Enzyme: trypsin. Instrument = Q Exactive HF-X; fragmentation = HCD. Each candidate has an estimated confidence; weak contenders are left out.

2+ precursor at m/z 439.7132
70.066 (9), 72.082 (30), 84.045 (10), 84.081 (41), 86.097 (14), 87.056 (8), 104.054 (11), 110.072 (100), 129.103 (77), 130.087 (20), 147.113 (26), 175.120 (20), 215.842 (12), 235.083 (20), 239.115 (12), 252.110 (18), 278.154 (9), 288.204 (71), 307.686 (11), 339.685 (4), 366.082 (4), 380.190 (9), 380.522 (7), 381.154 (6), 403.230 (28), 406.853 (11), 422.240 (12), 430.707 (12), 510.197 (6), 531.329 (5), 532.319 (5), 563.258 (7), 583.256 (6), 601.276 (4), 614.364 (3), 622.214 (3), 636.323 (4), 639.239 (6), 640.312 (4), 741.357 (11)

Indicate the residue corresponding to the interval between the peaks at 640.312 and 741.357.
The spacing of 101.045 matches threonine (T), whose residue mass is 101.048.

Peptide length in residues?
Number of residues: 7.

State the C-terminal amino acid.
That is lysine (K).

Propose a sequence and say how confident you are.
HTSFQMK
Estimated probability: 95%

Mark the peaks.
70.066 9 ?
72.082 30 ?
84.045 10 immonium Q-NH3
84.081 41 immonium K-NH3
86.097 14 ?
87.056 8 ?
104.054 11 immonium M
110.072 100 immonium H
129.103 77 y1-H2O
130.087 20 y1-NH3
147.113 26 y1
175.120 20 ?
215.842 12 ?
235.083 20 ?
239.115 12 b2
252.110 18 ?
278.154 9 y2
288.204 71 ?
307.686 11 ?
339.685 4 ?
366.082 4 ?
380.190 9 ?
380.522 7 ?
381.154 6 ?
403.230 28 ?
406.853 11 ?
422.240 12 ?
430.707 12 precursor-H2O++
510.197 6 ?
531.329 5 ?
532.319 5 ?
563.258 7 ?
583.256 6 b5-H2O
601.276 4 b5
614.364 3 ?
622.214 3 ?
636.323 4 ?
639.239 6 ?
640.312 4 y5
741.357 11 y6

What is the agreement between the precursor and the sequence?
The m/z should be 439.7131 in theory, so the error is +0.3 ppm.

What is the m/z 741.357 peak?
m/z 741.357 is assigned as y6, that is, the last 6 residues (TSFQMK), charge 1+.

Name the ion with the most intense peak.
The ion observed at m/z 110.072 is immonium H. It represents the immonium ion of histidine.